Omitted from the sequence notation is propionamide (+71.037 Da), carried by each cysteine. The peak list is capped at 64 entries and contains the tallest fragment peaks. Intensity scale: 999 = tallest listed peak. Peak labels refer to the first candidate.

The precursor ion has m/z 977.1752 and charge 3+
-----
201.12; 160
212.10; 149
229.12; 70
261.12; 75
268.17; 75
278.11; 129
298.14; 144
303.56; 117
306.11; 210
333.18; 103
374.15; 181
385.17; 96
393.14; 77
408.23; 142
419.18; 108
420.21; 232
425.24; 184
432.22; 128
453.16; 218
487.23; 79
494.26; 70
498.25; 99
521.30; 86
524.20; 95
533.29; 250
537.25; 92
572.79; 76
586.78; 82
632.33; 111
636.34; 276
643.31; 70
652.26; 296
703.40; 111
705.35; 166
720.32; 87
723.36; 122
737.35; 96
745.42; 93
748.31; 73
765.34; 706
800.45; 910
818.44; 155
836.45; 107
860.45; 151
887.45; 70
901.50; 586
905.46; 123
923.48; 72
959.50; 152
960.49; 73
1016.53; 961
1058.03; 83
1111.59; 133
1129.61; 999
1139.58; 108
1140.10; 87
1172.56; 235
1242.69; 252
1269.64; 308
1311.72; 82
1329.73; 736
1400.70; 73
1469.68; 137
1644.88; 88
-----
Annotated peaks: 201.12 is internal SI, 212.10 is internal PN, 229.12 is internal LD, 268.17 is internal PGI, 333.18 is y3, 374.15 is internal CAQ, 408.23 is internal PNPV, 420.21 is y4, 425.24 is internal PVLD, 453.16 is b3, 487.23 is internal CAQL, 524.20 is b4, 533.29 is y5, 636.34 is internal PNPVLD, 652.26 is b5, 703.40 is y7, 737.35 is a6, 748.31 is b6-NH3, 765.34 is b6, 800.45 is y8, 901.50 is y9, 1016.53 is y10, 1111.59 is y11-H2O, 1129.61 is y11, 1172.56 is b10, 1242.69 is y12, 1311.72 is y13-H2O, 1329.73 is y13, 1469.68 is b13-H2O, 1644.88 is y16
Candidates:
1) FMCAQLPNPVLDSISIIDTPGILSGEK [0.99]
Precursor error: +2.1 ppm; Bonds covered: 16 of 26; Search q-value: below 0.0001; Source protein: EH domain-containing protein 1 (EHD1, Q5E9R3); Location: 136-162; Taxon: Bos taurus; Neutral mass: 2928.504 Da

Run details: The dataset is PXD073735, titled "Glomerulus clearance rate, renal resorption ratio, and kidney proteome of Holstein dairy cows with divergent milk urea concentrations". Derived from Bos taurus. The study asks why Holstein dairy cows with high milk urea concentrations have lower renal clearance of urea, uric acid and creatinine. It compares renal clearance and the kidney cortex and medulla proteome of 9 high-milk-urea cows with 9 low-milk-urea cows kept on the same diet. Recorded for this sample: strain: German Holstein; material: kidney cortex and medulla; medium: total mixed ration, 15% crude protein. The digest was prepared with trypsin. Instrument = Q Exactive HF.